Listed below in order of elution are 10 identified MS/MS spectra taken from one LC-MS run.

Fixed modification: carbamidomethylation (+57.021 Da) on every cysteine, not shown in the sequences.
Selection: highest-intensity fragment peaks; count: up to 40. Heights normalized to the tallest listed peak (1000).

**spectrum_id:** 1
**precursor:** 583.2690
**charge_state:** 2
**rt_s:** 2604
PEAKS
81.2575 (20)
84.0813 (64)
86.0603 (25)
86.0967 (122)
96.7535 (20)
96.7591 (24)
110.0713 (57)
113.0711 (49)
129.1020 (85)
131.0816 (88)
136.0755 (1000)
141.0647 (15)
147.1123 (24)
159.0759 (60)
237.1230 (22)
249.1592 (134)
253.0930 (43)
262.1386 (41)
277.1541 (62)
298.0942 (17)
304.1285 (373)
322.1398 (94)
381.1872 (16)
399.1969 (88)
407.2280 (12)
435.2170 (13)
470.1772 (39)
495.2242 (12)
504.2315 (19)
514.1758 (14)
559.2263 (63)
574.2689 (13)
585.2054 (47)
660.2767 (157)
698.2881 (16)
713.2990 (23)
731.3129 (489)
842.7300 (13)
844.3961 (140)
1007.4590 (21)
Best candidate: GTYLATCHDK
Confidence: almost certain
Lower-ranked matches: nothing close
Assigned peaks:
136.0755: imm. Y
731.3129: y6
304.1285: b3-H2O
660.2767: y5
844.3961: y7
249.1592: internal YL-CO
86.0967: imm. L/I
322.1398: b3
399.1969: y3
131.0816: a2
129.1020: y1-H2O
84.0813: imm. K-NH3
559.2263: y4
277.1541: internal YL
159.0759: b2
110.0713: imm. H
253.0930: internal HD
262.1386: y2
470.1772: internal ATCH
147.1123: y1
713.2990: y6-H2O
1007.4590: y8
504.2315: y8^2
298.0942: internal CH
381.1872: y3-H2O
141.0647: b2-H2O
495.2242: y8-H2O^2

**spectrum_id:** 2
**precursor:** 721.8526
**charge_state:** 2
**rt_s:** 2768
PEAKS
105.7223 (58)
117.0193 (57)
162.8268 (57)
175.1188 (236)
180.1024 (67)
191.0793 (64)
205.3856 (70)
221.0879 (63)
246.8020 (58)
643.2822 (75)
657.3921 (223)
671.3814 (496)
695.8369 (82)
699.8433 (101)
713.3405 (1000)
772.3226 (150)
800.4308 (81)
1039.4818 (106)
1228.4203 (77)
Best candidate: NNREEEGPLQTR
Confidence: highly likely
Lower-ranked matches: nothing close
Assigned peaks:
713.3405: precursor-NH3^2
671.3814: y6
175.1188: y1
772.3226: b6
1039.4818: b9
800.4308: y7
643.2822: b5

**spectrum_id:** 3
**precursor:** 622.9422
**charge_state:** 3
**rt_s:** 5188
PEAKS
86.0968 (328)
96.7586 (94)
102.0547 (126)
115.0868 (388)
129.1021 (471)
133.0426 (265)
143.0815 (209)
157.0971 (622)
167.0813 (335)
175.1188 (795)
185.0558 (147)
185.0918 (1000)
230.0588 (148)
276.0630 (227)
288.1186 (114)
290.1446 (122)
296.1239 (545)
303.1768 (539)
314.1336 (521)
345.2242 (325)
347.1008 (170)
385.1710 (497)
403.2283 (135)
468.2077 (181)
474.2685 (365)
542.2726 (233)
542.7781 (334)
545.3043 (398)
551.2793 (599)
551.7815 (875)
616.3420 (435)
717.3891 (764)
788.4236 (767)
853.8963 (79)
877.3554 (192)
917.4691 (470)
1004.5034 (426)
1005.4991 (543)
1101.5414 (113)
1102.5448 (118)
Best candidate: CDASLDSIKTDNEDQR
Confidence: highly likely
Lower-ranked matches: nothing close
Assigned peaks:
175.1188: y1
303.1768: y2
86.0968: imm. L/I
133.0426: a1
276.0630: b2
877.3554: y7
347.1008: b3
102.0547: imm. E
853.8963: y15^2
Probably co-isolated: AAPSEATAAAIDR, charge 2, m/z 622.32; its peaks: b2 143.0815, y2 290.1446, y3 403.2283, y4 474.2685, y5 545.3043, y6 616.3420, y7 717.3891, y8 788.4236, y9 917.4691, y10 1004.5034

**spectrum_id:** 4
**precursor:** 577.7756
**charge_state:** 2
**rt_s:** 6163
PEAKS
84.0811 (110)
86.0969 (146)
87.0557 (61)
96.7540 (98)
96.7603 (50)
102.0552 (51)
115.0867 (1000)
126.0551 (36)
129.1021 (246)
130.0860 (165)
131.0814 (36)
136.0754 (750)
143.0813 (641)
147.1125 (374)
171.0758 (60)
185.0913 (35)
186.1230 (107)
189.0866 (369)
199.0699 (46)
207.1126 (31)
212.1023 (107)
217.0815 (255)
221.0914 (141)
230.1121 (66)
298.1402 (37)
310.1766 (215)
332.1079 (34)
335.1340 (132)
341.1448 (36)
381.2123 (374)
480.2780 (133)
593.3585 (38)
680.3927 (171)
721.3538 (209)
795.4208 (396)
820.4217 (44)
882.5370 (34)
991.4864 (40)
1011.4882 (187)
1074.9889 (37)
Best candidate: YGNVSDCVIK
Confidence: highly likely
Lower-ranked matches: nothing close
Assigned peaks:
136.0754: imm. Y
147.1125: y1
129.1021: y1-H2O
721.3538: y6
130.0860: y1-NH3
86.0969: imm. L/I
221.0914: b2
335.1340: b3
84.0811: imm. K-NH3
87.0557: imm. N
820.4217: y7
991.4864: y9
Probably co-isolated: AASEDSLVAYK, charge 2, m/z 577.29; its peaks: b2 143.0813, b3 230.1121, y2 310.1766, y3 381.2123, y4 480.2780, y6 680.3927, y7 795.4208

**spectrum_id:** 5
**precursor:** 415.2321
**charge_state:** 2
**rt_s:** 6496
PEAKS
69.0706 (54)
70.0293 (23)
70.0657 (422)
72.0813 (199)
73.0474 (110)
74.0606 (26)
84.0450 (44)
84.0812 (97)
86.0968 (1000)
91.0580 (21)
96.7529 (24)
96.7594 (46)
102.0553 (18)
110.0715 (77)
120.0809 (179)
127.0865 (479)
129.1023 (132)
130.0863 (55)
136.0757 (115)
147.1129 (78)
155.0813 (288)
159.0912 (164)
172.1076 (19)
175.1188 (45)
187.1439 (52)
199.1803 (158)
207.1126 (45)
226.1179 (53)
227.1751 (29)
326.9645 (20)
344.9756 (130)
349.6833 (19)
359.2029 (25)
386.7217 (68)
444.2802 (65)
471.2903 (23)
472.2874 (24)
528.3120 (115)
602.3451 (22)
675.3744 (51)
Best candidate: GPFGGPGLK
Confidence: almost certain
Lower-ranked matches: nothing close
Assigned peaks:
86.0968: imm. L/I
127.0865: a2
70.0657: imm. P
155.0813: b2
120.0809: imm. F
129.1023: y1-H2O
528.3120: y6
84.0812: imm. K-NH3
147.1129: y1
386.7217: y8^2
130.0863: y1-NH3
675.3744: y7
471.2903: y5

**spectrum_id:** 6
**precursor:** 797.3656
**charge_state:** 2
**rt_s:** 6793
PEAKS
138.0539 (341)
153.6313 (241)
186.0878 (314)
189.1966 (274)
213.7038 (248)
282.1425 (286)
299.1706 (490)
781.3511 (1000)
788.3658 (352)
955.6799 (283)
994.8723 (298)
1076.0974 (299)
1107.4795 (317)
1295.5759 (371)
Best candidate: QGLSTYYSSNCSVK
Confidence: highly likely
Lower-ranked matches: nothing close
Assigned peaks:
781.3511: y7
299.1706: b3
788.3658: precursor-H2O^2
1107.4795: y9
186.0878: b2
282.1425: b3-NH3

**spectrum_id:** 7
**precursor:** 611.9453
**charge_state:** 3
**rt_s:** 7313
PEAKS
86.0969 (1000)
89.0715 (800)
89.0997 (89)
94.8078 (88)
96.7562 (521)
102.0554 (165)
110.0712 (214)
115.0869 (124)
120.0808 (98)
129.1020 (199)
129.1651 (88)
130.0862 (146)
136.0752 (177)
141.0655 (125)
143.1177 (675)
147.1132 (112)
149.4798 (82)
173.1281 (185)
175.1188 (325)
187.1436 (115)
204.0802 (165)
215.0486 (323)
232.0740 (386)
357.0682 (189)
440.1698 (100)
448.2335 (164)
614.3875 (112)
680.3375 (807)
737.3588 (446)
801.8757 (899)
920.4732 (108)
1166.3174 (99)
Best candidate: ACENPTAEEIRDICR
Confidence: highly likely
Lower-ranked matches: nothing close
Assigned peaks:
86.0969: imm. L/I
801.8757: y13^2
680.3375: y11^2
737.3588: y12^2
232.0740: b2
175.1188: y1
204.0802: a2
102.0554: imm. E
448.2335: y3

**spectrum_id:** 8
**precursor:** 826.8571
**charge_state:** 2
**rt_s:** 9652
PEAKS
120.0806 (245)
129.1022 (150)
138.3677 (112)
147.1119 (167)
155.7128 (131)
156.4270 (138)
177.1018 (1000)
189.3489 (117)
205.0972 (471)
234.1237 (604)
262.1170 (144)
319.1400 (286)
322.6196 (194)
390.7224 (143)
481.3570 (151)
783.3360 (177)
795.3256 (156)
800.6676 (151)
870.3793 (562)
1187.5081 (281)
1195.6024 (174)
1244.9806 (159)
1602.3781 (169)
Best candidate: GFNFDTTSDEYQTK
Confidence: highly likely
Lower-ranked matches: nothing close
Assigned peaks:
177.1018: a2
234.1237: internal FN-CO
870.3793: b8
205.0972: b2
319.1400: b3
1187.5081: y10
120.0806: imm. F
783.3360: b7
147.1119: y1
129.1022: y1-H2O
262.1170: internal FN

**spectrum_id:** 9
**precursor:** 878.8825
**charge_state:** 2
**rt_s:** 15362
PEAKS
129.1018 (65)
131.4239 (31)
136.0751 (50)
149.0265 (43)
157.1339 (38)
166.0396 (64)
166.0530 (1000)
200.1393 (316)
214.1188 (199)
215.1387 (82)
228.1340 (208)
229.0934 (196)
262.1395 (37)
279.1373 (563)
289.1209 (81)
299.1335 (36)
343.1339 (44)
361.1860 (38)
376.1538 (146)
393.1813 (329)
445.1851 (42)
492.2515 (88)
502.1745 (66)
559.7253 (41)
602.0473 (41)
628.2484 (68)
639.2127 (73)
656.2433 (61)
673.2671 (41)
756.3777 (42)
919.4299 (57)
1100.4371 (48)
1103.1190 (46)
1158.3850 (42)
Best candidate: NNNCGIATDASFVNIM(+15.99)
Confidence: highly likely
Lower-ranked matches: nothing close
Assigned peaks:
166.0530: y1
279.1373: y2
393.1813: y3
200.1393: internal NI-CO
228.1340: internal NI
214.1188: internal VN
229.0934: b2
376.1538: y3-NH3
492.2515: y4
215.1387: y2-CH4SO
656.2433: b6-NH3
1100.4371: b11-H2O
343.1339: b3
445.1851: internal NCGI
673.2671: b6
361.1860: internal FVN

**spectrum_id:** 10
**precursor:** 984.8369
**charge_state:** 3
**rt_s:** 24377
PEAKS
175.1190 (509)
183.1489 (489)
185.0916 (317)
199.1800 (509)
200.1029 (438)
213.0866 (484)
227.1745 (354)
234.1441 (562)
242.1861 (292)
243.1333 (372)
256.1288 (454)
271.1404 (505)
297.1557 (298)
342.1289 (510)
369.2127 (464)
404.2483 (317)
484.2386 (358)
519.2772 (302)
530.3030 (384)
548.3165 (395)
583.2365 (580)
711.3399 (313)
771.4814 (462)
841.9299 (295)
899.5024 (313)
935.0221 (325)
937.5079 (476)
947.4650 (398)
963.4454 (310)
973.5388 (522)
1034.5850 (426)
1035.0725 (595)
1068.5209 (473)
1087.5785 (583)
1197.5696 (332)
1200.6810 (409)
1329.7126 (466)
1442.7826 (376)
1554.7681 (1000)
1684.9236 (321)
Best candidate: IPSALDVTNDMLKPFLEGYTLDDAVSK
Confidence: highly likely
Lower-ranked matches: nothing close
Assigned peaks:
1554.7681: y14
234.1441: y2
183.1489: a2
1068.5209: y10
369.2127: b4
256.1288: internal PSA
484.2386: internal PSALD
1197.5696: y11
404.2483: y4
519.2772: y5
841.9299: y15^2

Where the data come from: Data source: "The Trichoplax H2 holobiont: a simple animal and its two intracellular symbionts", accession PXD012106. Biological source: Trichoplax sp. H2. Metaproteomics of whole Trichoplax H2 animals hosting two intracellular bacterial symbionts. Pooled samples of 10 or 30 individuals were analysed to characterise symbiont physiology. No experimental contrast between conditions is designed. Sample conditions: material: whole animals. Proteolytic enzyme: trypsin. Peptides were fragmented with HCD and the spectra were recorded on Q Exactive.